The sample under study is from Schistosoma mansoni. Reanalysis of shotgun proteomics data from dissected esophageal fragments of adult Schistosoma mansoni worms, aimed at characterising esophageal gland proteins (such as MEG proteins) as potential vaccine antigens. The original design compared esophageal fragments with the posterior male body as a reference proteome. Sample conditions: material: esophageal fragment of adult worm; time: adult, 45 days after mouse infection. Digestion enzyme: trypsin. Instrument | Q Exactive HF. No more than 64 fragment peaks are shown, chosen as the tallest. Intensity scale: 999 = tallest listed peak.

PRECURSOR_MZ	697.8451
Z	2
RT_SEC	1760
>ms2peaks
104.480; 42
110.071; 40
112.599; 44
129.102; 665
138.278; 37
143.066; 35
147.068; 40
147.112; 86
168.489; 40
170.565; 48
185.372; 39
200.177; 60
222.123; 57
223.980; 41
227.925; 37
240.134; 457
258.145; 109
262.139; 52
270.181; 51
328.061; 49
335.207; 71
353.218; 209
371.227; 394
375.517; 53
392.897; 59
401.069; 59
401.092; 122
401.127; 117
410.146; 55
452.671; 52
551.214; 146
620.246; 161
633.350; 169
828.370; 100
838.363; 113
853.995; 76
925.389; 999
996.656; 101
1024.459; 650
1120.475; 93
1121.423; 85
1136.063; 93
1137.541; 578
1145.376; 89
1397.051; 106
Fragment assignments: y1 +K at 147.112; y2 +D at 262.139; y4 +C[+57.0215]E at 551.214; y7 +SSL at 838.363; y8 +S at 925.389; y9 +V at 1024.459; y10 +L at 1137.541; b2 +EK at 258.145; b3 +L at 371.227; y1-H2O at 129.102; b2-H2O at 240.134; b3-H2O at 353.218
Hits:
- EKLVSSSLC[+57.0215]EDK (prob. 0.99)
PTMs: carbamidomethylation on C9
Chemical formula: C57H99N15O23S
Calculated mass: 1393.6759 Da
Precursor error: -0.2 ppm
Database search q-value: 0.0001
Precursor neutral mass: 1393.676 Da